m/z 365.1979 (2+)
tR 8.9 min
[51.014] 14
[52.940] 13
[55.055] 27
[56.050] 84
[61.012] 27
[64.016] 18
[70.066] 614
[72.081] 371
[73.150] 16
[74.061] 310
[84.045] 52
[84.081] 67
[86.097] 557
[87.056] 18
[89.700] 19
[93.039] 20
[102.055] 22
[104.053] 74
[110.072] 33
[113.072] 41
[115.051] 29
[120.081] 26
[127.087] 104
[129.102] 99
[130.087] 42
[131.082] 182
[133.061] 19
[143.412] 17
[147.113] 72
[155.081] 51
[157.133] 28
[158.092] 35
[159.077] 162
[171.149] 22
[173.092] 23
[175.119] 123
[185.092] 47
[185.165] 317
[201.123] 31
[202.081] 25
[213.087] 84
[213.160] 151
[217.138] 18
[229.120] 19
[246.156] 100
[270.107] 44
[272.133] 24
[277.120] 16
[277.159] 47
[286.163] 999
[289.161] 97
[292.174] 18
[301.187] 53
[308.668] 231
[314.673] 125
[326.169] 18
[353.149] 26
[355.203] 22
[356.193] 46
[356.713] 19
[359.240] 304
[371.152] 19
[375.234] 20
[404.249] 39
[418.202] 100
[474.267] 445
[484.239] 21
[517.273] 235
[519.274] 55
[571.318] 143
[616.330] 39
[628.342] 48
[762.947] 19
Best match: TGPDLAR
Certainty: 99%
Calculated monoisotopic mass: 728.3817 Da; Share of listed intensity explained: 63%; Bonds covered: 6 of 6; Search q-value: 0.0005; Precursor neutral mass: 728.381 Da
Interpreted peaks: 70.066 is imm(P), 74.061 is a1, 86.097 is imm(L/I), 127.087 is int(GP-CO), 131.082 is a2, 155.081 is int(GP), 158.092 is y1-NH3, 159.077 is b2, 175.119 is y1, 185.092 is int(PD-CO), 201.123 is int(DL-CO), 213.087 is int(PD), 229.120 is int(DL), 246.156 is y2, 270.107 is int(GPD), 277.159 is y5-H2O++, 286.163 is y5++, 314.673 is y6++, 326.169 is int(PDL), 353.149 is b4-H2O, 356.193 is parent-H2O++, 359.240 is y3, 371.152 is b4, 474.267 is y4, 484.239 is b5, 571.318 is y5, 628.342 is y6

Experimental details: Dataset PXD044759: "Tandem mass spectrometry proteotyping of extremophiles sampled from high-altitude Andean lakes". Sample details: organism: unclassified Chromatiaceae bacterium; strain: isolate SS13; material: cells. Cleavage enzyme: trypsin. The instrument was Q Exactive HF.